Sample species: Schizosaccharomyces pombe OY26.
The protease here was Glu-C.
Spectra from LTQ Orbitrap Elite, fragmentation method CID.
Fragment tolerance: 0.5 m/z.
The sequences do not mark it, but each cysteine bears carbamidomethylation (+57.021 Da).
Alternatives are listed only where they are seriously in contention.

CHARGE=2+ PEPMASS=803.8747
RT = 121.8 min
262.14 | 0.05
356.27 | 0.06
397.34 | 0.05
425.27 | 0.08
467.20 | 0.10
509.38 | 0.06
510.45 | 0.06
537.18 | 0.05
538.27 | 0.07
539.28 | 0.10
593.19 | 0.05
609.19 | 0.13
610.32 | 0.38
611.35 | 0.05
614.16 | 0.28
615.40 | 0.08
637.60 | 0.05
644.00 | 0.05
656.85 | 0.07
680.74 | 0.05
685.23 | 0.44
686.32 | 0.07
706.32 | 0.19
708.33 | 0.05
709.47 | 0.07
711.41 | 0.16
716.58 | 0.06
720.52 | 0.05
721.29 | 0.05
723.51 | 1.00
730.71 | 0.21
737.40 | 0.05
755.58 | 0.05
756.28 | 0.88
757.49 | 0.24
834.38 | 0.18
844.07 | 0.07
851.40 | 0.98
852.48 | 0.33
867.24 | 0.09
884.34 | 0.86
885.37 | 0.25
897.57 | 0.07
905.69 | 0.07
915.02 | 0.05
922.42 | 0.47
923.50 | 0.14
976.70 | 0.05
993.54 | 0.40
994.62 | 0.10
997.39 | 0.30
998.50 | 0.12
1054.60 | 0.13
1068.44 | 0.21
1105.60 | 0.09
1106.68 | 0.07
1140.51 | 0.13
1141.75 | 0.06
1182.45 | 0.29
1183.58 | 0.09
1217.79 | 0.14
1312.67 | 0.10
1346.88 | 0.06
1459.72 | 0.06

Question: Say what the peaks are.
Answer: {"y4+": 467.20, "y5+ +M[+15.9949]": 614.16, "y6+ +A": 685.23, "y7+ +A": 756.28, "y8+ +Q": 884.34, "y9+ +L": 997.39, "y10+ +A": 1068.44, "y11+ +N": 1182.45, "b4+": 425.27, "b5+ +N": 539.28, "b6+ +A": 610.32, "b7+ +L": 723.51, "b8+ +Q": 851.40, "b9+ +A": 922.42, "b10+ +A": 993.54, "b11+ +M[+15.9949]": 1140.51, "b13+ +DG": 1312.67, "b14+ +F": 1459.72, "y8-NH3+": 867.24, "b6-NH3+": 593.19, "b7-NH3+": 706.32, "b8-NH3+": 834.38, "a4+": 397.34, "b6+ M+1": 611.35, "y6+ M+1": 686.32, "b8+ M+1": 852.48, "y8+ M+1": 885.37, "b9+ M+1": 923.50, "b10+ M+1": 994.62, "y9+ M+1": 998.50, "y11+ M+1": 1183.58}

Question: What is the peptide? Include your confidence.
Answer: VDPINALQAAM[+15.9949]DGFE (high, 99%)

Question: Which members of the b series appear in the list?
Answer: b4, b5, b6, b7, b8, b9, b10, b11, b13 and b14.